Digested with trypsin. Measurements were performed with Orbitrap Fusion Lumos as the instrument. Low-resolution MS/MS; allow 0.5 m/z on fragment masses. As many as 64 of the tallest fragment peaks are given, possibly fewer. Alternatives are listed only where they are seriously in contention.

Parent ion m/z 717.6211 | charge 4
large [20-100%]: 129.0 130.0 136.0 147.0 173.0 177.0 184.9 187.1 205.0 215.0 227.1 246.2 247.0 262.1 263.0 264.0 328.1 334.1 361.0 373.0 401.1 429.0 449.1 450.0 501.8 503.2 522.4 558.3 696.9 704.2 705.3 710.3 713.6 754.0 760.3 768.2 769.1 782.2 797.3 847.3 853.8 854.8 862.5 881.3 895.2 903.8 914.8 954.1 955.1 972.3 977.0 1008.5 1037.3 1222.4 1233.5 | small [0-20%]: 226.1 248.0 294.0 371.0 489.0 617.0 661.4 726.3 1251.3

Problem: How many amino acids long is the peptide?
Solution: A total of 25 residues.

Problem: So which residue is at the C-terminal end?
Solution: Lysine, K.

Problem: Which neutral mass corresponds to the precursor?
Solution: 2866.455 Da, found by subtracting 1.00728 from the m/z and multiplying the difference by 4.

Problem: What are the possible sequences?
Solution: QYNDGLSHFVISSVSPTRYELIVDK, probability 99%

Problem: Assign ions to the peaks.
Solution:
imm(Y)	136.0
y1	147.0
y2	262.1
y3	361.0
b4-H2O or y13+++	503.2
y12++	710.3
y13++	754.0
b7-H2O	760.3
y14++	797.3
y15++ or y23-H2O+++	853.8
y7-NH3	862.5
y16++	903.8
y17++	977.0
y10	1233.5

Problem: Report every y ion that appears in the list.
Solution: y1, y2, y3, y10, y12, y13, y14, y16 and y17.

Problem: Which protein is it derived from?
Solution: Laminin subunit alpha-4 (LAMA4, Q16363), residues 1306 to 1330.

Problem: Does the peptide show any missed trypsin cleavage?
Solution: The number of missed sites is 1: after R18.